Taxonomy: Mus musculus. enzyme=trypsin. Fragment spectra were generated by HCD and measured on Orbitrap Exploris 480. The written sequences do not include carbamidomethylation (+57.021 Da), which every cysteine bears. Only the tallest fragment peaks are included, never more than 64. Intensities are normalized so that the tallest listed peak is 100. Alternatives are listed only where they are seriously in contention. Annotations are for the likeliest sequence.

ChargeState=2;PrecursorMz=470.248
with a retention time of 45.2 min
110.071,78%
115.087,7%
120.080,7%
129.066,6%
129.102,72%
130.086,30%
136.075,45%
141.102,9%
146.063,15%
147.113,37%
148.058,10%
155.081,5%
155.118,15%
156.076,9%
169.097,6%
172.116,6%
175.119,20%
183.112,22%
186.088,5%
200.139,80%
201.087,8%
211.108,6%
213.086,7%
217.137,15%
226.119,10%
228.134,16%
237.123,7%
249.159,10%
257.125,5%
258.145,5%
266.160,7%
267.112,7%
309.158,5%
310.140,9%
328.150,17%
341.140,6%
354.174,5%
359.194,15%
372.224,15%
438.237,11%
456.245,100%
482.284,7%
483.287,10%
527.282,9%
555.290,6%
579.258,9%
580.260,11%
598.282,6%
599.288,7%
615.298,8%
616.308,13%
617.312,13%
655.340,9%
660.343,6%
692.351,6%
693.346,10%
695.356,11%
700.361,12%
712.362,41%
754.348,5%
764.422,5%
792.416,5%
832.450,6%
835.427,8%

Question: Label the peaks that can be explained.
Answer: 147.113: y1 +K | 359.194: y3 +PD | 456.245: y4 +P | 527.282: y5 +A | 655.340: y7 +GA | 712.362: y8 +G | 228.134: b2 +NL | 129.102: y1-H2O | 130.086: y1-NH3 | 438.237: y4-H2O | 211.108: b2-NH3 | 660.343: b8-H2O | 200.139: a2 | 186.088: internal GGA | 257.125: internal GGAA | 310.140: internal PPD

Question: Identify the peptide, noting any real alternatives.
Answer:
1. NLGGAAPPDK 99%

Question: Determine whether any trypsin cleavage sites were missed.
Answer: It has none.